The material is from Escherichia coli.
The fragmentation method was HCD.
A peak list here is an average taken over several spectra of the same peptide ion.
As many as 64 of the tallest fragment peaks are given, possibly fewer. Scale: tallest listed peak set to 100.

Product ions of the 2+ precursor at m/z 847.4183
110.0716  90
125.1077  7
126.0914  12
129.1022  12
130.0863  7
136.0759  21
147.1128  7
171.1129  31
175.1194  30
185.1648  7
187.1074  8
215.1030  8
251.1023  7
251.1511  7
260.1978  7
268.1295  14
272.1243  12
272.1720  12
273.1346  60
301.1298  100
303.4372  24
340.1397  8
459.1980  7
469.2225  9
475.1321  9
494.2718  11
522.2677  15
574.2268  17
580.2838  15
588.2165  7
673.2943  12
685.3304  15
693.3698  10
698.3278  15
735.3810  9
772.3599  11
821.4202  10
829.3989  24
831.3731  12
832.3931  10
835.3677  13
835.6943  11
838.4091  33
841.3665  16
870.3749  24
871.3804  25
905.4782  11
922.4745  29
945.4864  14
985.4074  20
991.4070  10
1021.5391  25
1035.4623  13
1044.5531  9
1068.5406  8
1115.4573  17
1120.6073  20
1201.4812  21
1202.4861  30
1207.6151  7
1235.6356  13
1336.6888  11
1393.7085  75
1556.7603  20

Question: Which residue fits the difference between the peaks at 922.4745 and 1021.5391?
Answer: With a residue mass of 99.0684, valine (V) matches the gap of 99.0646.

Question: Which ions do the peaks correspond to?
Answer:
110.0716  H immonium
136.0759  Y immonium
171.1129  internal LG
175.1194  y1
187.1074  internal DV-CO
215.1030  internal DV
273.1346  a2
301.1298  b2
340.1397  b3-H2O
459.1980  b4
574.2268  b5
580.2838  y5
673.2943  b6
693.3698  y6
772.3599  b7
821.4202  y7
838.4091  prec-H2O(2+)
922.4745  y8
1021.5391  y9
1120.6073  y10
1235.6356  y11
1336.6888  y12
1393.7085  y13
1556.7603  y14

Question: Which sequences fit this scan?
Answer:
- HYGTDVVTQLGYGQR - 99%

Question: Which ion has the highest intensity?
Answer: The peak at m/z 301.1298 is b2: the first 2 residues (HY), charge 1+.

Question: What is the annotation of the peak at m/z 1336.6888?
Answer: Peak m/z 1336.6888 -> y12: the last 12 residues (TDVVTQLGYGQR), charge 1+.

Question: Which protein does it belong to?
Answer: Poly-beta-1,6-N-acetyl-D-glucosamine export protein (pgaA, P69434), residues 755 to 769.